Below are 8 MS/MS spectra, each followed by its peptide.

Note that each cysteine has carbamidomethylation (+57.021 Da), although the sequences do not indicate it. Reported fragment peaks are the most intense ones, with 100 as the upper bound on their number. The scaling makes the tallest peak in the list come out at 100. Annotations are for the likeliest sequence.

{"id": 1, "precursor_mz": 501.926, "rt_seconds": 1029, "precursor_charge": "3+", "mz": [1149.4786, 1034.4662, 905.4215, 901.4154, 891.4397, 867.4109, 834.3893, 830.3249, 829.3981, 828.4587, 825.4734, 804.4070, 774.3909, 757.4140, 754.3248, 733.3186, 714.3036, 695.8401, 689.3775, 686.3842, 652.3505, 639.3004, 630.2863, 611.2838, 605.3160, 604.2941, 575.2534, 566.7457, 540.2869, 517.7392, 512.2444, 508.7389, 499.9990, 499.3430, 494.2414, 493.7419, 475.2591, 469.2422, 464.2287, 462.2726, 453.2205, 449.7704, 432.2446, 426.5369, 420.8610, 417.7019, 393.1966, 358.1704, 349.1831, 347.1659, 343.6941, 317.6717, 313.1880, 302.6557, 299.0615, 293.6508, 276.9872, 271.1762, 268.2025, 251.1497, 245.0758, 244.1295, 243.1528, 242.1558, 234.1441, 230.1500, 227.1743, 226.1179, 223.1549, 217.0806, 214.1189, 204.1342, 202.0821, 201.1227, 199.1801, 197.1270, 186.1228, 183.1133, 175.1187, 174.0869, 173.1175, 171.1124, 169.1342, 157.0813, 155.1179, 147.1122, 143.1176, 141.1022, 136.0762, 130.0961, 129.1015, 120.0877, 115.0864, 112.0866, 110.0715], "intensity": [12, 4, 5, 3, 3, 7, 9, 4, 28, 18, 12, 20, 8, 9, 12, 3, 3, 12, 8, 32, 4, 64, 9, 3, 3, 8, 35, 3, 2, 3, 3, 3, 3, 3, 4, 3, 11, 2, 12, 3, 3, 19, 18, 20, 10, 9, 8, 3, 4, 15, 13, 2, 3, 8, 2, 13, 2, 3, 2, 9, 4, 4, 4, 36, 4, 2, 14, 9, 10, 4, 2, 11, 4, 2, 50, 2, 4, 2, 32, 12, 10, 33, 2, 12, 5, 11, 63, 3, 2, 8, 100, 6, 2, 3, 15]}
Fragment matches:
y1: 175.1187
y3: 347.1659
y3^2+: 174.0869
y4: 475.2591
y5: 604.2941
y5^2+: 302.6557
y7: 834.3893
y7^2+: 417.7019
y8: 905.4215
y8^2+: 453.2205
y9: 1034.4662
y9^2+: 517.7392
y10^2+: 575.2534
y11^2+: 639.3004
y11^3+: 426.5369
y12^2+: 695.8401
y12^3+: 464.2287
b2: 227.1743
y5-H2O^2+: 293.6508
y6-H2O^2+: 358.1704
y9-H2O^2+: 508.7389
y10-NH3^2+: 566.7457
y11-H2O^2+: 630.2863
b3-H2O^2+: 169.1342
a2: 199.1801
immonium R-NH3: 112.0866
Sequences that fit:
#1 LLKDEATEEKGDR - secure
Cleavages seen: 10 of 12; Residues whose order the peaks leave open: T7-E8, G11-D12

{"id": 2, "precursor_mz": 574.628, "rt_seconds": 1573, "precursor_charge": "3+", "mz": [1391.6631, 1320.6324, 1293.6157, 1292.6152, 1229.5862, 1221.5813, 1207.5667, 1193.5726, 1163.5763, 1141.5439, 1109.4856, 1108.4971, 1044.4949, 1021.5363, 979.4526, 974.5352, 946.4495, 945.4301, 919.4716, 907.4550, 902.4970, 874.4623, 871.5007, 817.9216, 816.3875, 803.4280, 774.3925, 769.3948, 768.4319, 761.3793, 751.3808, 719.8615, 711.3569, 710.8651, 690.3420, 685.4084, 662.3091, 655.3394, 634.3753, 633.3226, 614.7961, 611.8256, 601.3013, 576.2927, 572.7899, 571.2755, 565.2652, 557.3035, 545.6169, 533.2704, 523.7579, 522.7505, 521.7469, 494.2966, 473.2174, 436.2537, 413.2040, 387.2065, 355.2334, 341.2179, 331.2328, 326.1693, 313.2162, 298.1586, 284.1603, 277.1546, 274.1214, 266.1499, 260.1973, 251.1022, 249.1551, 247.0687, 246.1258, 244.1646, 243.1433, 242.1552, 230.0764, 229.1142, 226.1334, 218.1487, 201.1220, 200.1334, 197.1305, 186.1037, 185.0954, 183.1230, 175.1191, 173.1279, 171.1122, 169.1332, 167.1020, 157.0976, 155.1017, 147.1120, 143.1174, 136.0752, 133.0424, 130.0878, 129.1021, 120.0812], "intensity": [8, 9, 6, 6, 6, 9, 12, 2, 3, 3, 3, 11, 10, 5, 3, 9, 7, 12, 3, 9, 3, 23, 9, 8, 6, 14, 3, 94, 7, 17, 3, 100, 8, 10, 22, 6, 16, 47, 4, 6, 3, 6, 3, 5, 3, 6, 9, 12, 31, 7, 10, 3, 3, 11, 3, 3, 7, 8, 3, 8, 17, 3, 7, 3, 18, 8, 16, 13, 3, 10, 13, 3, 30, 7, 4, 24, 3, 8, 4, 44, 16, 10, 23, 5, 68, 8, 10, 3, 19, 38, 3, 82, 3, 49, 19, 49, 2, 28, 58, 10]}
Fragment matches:
y1: 147.1120
y2: 218.1487
y3: 331.2328
y4: 494.2966
y10^2+: 611.8256
y11^2+: 655.3394
y12^2+: 719.8615
y13^2+: 769.3948
y14^2+: 817.9216
y14^3+: 545.6169
b2: 185.0954
b3: 284.1603
b4: 413.2040
b10^2+: 565.2652
b11^2+: 614.7961
b12: 1391.6631
y1-H2O: 129.1021
y1-NH3: 130.0878
y2-NH3: 201.1220
y12-H2O^2+: 710.8651
y12-NH3^2+: 711.3569
b3-H2O: 266.1499
a2: 157.0976
internal-YL: 277.1546
internal-PVE: 326.1693
immonium Y: 136.0752
Sequences that fit:
#1 SPVESTREENVYLAK - secure
Cleavages seen: 10 of 14; Residues whose order the peaks leave open: T6-N10

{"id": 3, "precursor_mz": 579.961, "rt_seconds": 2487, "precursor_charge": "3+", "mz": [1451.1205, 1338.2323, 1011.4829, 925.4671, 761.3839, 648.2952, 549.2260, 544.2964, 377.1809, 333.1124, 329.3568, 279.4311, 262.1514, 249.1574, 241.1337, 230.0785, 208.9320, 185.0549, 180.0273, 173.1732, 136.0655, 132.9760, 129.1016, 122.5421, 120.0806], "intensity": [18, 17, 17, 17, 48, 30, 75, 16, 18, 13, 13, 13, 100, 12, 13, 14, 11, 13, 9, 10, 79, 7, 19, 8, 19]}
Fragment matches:
y2: 262.1514
y3: 377.1809
y5: 549.2260
y6: 648.2952
y7: 761.3839
b2: 230.0785
Sequences that fit:
#1 NDLASTVIYLVGDDSR - probable
Cleavages seen: 6 of 15; Residues whose order the peaks leave open: N1-D2, L3-Y9, G12-D13, S15-R16

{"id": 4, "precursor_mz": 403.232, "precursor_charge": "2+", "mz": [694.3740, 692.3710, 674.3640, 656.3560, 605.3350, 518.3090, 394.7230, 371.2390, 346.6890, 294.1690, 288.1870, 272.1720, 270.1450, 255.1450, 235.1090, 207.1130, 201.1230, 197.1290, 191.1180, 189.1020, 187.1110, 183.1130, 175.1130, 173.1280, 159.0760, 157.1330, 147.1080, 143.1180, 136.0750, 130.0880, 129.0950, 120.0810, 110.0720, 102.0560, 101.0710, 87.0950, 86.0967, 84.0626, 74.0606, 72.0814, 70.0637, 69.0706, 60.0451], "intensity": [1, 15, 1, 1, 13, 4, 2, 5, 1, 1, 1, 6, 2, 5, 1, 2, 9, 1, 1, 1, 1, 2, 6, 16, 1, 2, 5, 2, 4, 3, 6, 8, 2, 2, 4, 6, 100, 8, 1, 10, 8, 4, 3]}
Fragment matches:
y2: 272.1720
y3: 371.2390
y4: 518.3090
y5: 605.3350
y6: 692.3710
y6^2+: 346.6890
b2: 201.1230
y2-NH3: 255.1450
y5-H2O^2+: 294.1690
y6-H2O: 674.3640
b2-H2O: 183.1130
b3-H2O: 270.1450
a2: 173.1280
internal-VP: 197.1290
internal-SF-CO: 207.1130
internal-SF: 235.1090
immonium S: 60.0451
immonium P: 70.0637
immonium V: 72.0814
immonium L/I: 86.0967
immonium F: 120.0810
Sequences that fit:
#1 ISSFVPR - secure
Cleavages seen: 5 of 6; Residues whose order the peaks leave open: P6-R7

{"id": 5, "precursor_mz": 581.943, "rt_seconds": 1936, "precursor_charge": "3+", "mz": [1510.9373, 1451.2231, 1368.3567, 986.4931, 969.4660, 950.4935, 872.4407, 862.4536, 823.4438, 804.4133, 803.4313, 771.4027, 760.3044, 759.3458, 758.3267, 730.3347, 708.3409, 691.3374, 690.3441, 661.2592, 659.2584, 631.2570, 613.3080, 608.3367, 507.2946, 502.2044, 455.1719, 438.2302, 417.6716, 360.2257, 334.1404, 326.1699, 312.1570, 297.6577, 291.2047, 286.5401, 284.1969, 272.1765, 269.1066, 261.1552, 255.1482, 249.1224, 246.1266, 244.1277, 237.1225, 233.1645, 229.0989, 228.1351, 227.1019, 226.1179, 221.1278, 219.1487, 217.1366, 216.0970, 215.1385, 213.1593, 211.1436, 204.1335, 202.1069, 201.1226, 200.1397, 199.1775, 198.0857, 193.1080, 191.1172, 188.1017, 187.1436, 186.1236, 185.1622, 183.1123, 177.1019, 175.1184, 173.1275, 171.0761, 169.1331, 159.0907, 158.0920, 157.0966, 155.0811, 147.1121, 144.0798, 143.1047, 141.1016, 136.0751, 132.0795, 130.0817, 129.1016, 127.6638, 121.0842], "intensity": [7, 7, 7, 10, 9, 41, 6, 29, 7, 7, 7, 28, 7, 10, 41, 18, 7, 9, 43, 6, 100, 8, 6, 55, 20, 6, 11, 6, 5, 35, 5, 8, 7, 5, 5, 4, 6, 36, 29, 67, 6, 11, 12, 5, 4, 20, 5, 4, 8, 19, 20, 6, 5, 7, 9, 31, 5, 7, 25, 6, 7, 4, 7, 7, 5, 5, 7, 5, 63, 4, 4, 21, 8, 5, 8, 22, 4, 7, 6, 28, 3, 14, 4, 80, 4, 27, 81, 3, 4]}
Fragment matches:
y1: 147.1121
y2: 261.1552
y3: 360.2257
y4: 507.2946
y5: 608.3367
y6: 771.4027
y7: 872.4407
y8: 986.4931
b2: 269.1066
b4: 455.1719
b6: 659.2584
b7: 758.3267
y1-H2O: 129.1016
y2-NH3: 244.1277
y8-NH3: 969.4660
a7: 730.3347
internal-EGF: 334.1404
immonium Y: 136.0751
Sequences that fit:
#1 HMEGFGVNTYTFVNK - secure
Cleavages seen: 11 of 14; Residues whose order the peaks leave open: H1-M2, E3-G4, F5-G6

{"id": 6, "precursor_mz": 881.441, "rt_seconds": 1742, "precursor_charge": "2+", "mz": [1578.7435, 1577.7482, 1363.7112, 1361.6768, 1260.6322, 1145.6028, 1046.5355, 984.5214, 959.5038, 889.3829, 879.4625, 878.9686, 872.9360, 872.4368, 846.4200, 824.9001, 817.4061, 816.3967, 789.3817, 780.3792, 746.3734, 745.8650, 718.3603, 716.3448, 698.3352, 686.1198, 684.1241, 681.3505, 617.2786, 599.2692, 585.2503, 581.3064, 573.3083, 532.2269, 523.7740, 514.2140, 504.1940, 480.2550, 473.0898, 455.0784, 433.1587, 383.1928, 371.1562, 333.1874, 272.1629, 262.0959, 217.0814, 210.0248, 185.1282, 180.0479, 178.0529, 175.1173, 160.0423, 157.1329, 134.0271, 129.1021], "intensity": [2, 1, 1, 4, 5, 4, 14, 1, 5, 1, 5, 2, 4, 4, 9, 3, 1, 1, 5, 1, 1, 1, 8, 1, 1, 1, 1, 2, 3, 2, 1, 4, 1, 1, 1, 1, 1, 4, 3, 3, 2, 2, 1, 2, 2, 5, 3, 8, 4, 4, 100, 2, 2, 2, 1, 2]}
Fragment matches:
y1: 175.1173
y3: 333.1874
y4: 480.2550
y5: 581.3064
y6: 718.3603
y7: 846.4200
y8: 959.5038
y9: 1046.5355
y9^2+: 523.7740
y10: 1145.6028
y10^2+: 573.3083
y11: 1260.6322
y12: 1361.6768
y12^2+: 681.3505
y13^2+: 745.8650
y14: 1577.7482
y14^2+: 789.3817
y15^2+: 824.9001
b2: 185.1282
b3: 272.1629
b6: 617.2786
b7: 716.3448
y14-H2O^2+: 780.3792
b4-H2O: 383.1928
b6-H2O: 599.2692
b7-H2O: 698.3352
a2: 157.1329
parent-H2O^2+: 872.4368
parent-NH3^2+: 872.9360
internal-SETD: 433.1587
y13^2+ M+1: 746.3734
y14 M+1: 1578.7435
Sequences that fit:
#1 IASETDVSIQHTFASR - secure
Cleavages seen: 14 of 15; Residues whose order the peaks leave open: A14-S15

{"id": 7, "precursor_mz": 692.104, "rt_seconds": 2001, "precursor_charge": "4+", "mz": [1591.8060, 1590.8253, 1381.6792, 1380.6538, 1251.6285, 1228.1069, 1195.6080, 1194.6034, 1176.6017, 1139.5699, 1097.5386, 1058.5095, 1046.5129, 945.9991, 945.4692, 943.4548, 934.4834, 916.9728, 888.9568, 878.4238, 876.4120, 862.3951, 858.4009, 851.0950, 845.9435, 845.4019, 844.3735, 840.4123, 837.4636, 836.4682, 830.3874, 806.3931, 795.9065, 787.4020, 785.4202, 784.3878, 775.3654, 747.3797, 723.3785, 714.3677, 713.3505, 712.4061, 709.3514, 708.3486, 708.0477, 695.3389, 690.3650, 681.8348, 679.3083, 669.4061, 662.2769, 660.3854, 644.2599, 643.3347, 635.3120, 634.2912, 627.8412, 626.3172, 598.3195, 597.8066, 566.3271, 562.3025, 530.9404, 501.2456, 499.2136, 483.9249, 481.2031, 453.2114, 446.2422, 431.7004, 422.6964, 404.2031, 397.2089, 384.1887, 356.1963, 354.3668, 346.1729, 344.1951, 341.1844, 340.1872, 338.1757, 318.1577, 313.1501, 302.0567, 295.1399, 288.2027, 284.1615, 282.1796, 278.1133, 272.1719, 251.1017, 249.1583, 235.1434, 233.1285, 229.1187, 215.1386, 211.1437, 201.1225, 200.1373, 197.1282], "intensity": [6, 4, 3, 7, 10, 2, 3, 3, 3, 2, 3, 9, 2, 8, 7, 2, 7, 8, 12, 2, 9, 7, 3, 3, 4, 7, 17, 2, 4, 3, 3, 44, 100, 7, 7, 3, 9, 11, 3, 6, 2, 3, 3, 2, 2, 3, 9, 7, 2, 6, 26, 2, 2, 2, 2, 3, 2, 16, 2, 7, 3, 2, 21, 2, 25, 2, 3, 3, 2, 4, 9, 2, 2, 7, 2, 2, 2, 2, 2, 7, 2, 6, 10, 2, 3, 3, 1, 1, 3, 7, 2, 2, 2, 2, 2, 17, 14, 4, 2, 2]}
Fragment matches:
y3: 501.2456
y6: 806.3931
y7: 934.4834
y9: 1194.6034
y9^2+: 597.8066
y10: 1251.6285
y10^2+: 626.3172
y11: 1380.6538
y12^2+: 747.3797
y13: 1590.8253
y13^2+: 795.9065
y13^3+: 530.9404
y15^2+: 888.9568
y22^3+: 851.0950
b2: 215.1386
b6: 598.3195
b7: 713.3505
b8: 876.4120
y11-H2O^2+: 681.8348
y13-NH3^2+: 787.4020
b2-H2O: 197.1282
b7-H2O: 695.3389
b8-H2O: 858.4009
b10-H2O: 1058.5095
internal-IS: 201.1225
internal-PI: 211.1437
internal-SVP: 284.1615
internal-PSQ-H2O: 295.1399
internal-PSQ: 313.1501
internal-PIE: 340.1872
internal-PSQA: 384.1887
internal-PIEG: 397.2089
internal-GPYK: 446.2422
internal-PSQAD: 499.2136
internal-PSQADY: 662.2769
y9 M+1: 1195.6080
Sequences that fit:
#1 LTPSQADYISVPIEGPYKPAHYRY - secure
Cleavages seen: 13 of 23; Residues whose order the peaks leave open: L1-T2, P3-A6, S10-V11, P16-Y17, P19-H21, Y22-Y24

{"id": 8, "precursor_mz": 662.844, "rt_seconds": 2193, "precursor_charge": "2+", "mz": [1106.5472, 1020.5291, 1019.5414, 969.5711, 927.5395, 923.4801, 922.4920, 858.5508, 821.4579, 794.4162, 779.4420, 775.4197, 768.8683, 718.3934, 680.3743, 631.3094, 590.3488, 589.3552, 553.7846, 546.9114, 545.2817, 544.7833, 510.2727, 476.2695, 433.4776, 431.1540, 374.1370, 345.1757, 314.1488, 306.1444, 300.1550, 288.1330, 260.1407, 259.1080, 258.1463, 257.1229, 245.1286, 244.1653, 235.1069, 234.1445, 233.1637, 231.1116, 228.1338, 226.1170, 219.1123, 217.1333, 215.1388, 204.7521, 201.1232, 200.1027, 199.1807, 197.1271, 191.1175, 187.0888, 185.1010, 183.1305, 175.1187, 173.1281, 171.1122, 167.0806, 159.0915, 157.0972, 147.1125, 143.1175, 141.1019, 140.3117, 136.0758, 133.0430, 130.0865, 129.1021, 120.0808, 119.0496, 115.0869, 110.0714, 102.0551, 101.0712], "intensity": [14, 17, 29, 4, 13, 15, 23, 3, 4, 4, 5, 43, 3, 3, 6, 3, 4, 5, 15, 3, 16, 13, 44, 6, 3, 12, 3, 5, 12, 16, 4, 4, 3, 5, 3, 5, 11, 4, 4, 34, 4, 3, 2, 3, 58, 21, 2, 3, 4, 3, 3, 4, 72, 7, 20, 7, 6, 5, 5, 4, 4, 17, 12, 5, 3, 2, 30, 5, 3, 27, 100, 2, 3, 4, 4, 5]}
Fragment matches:
y1: 147.1125
y2: 234.1445
y4: 476.2695
y5: 589.3552
y6: 718.3934
y7: 775.4197
y8: 922.4920
y9: 1019.5414
y9^2+: 510.2727
y10^2+: 553.7846
b2: 219.1123
b3: 306.1444
y1-H2O: 129.1021
y1-NH3: 130.0865
y3-H2O: 345.1757
y10-H2O^2+: 544.7833
y10-NH3^2+: 545.2817
b3-H2O: 288.1330
a2: 191.1175
internal-PF-CO: 217.1333
internal-FS: 235.1069
internal-PF: 245.1286
internal-GEI: 300.1550
immonium E: 102.0551
immonium F: 120.0808
Sequences that fit:
#1 AFSPFGEIIESK - secure
Cleavages seen: 9 of 11; Residues whose order the peaks leave open: A1-F2, I9-E10

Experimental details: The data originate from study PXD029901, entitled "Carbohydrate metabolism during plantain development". Sample organism: Musa AAB Group. Experimental condition: material: fruit pulp; extract: phenol extraction, ammonium acetate precipitation, tryptic digest. Protease: trypsin. Data acquired on Q Exactive.